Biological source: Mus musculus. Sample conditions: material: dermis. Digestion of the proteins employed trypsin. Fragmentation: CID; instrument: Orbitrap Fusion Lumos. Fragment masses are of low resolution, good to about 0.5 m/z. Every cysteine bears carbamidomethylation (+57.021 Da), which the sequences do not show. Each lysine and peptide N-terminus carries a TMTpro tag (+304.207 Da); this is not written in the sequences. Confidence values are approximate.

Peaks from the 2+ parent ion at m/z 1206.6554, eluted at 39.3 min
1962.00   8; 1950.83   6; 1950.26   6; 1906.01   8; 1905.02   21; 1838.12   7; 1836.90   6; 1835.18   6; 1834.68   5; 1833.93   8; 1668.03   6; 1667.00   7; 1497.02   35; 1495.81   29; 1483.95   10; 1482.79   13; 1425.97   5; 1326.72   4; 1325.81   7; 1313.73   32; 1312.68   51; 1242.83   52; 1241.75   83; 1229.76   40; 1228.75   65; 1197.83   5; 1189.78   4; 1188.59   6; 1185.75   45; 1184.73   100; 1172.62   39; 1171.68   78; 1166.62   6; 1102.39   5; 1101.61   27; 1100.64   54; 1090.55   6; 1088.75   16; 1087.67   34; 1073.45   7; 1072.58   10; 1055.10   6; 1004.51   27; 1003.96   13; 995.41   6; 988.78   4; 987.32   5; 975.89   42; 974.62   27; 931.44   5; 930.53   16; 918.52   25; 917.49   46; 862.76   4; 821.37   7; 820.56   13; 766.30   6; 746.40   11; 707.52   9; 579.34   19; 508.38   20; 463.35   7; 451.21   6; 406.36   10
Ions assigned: b1 406.36; b2 463.35; y2 508.38; y3 579.34; y5 707.52; b5 746.40; y6 820.56; y6 13C 821.37; y17^2 862.76; y7 917.49; y7 13C 918.52; b7 930.53; b7 13C 931.44; y8 974.62; y19^2 975.89; y20^2 1004.51; a9 1072.58; y9 1087.67; y9 13C 1088.75; b9 1100.64; b9 13C 1101.61; y10-H2O 1166.62; b10 1171.68; b10 13C 1172.62; y10 1184.73; y10 13C 1185.75; precursor-H2O^2 1197.83; b11 1228.75; b11 13C 1229.76; y11 1241.75; y11 13C 1242.83; y12 1312.68; y12 13C 1313.73; b12 1325.81; b12 13C 1326.72; y13 1425.97; y14 1482.79; y14 13C 1483.95; b14 1495.81; y16 1667.00; y16 13C 1668.03; b18 1833.93; y18 1836.90; b19 1905.02; b19 13C 1906.01; b20 1962.00
Proposed sequence: TGP(+15.99)P(+15.99)GPSGIAGPP(+15.99)GPP(+15.99)GAAGK (probable)
Theoretical neutral mass: 2411.2942 Da
Backbone bonds with an ion: 18 of 20
Source protein: Collagen alpha-2(I) chain (Col1a2, Q01149)
Residues: 801-821
Taxon: Mus musculus
Order not fixed by the main ion series: P6-S7, G17-A18